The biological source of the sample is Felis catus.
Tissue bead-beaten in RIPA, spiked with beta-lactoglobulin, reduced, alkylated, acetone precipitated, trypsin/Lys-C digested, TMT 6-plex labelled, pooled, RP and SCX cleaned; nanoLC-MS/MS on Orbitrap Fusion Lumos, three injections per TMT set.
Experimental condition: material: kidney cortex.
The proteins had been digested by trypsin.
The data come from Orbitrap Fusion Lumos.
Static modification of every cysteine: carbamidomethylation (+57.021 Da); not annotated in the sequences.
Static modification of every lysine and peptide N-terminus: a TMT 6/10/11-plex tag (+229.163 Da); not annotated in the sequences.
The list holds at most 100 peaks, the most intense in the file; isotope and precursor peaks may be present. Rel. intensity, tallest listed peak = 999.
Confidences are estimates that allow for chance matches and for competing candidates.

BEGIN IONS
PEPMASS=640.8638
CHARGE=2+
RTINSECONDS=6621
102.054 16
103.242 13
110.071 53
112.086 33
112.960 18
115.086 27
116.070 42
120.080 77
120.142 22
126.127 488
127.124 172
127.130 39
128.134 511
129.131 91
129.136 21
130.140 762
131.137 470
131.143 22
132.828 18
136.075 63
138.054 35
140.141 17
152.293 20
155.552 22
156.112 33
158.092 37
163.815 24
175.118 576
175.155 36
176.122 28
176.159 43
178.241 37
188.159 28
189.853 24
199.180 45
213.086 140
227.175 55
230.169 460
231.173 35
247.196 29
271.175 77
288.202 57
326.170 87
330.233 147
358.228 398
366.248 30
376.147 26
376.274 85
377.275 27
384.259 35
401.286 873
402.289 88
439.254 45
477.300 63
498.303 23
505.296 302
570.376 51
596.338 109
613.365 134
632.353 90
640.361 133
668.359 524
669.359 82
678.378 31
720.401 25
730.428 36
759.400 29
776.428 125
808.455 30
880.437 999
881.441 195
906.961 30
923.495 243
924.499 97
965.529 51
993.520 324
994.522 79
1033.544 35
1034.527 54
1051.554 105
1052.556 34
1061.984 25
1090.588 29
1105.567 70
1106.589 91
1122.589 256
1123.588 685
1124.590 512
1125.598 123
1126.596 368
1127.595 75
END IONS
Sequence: QFYPDLIR - 99%
Theoretical neutral mass: 1279.7128 Da | Precursor error: +0.2 ppm | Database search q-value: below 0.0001 | Neutral mass: 1279.713 Da | Stretches of unproven order: P4-D5
Peak identities: immonium R-NH3 (112.086), immonium F (120.080), tag reporter (126.127), tag reporter (127.124), tag reporter (127.130), tag reporter (128.134), tag reporter (129.131), tag reporter (129.136), tag reporter (130.140), tag reporter (131.137), tag reporter (131.143), immonium Y (136.075), y1-NH3 (158.092), y1 (175.118), y1 M+1 (176.122), LI-CO internal (199.180), PD internal (213.086), LI internal (227.175), whole tag (230.169), whole tag M+1 (231.173), y2-NH3 (271.175), y2 (288.202), PDL internal (326.170), a1 (330.233), b1 (358.228), YPD internal (376.147), y3-NH3 (384.259), y3 (401.286), y3 M+1 (402.289), PDLI internal (439.254), a2 (477.300), y4-H2O (498.303), b2 (505.296), y5-NH3 (596.338), y5 (613.365), precursor-NH3(2+) (632.353), b3 (668.359), b3 M+1 (669.359), y6-NH3 (759.400), y6 (776.428), b5 (880.437), b5 M+1 (881.441), y7 (923.495), y7 M+1 (924.499), a6 (965.529), b6 (993.520), b6 M+1 (994.522)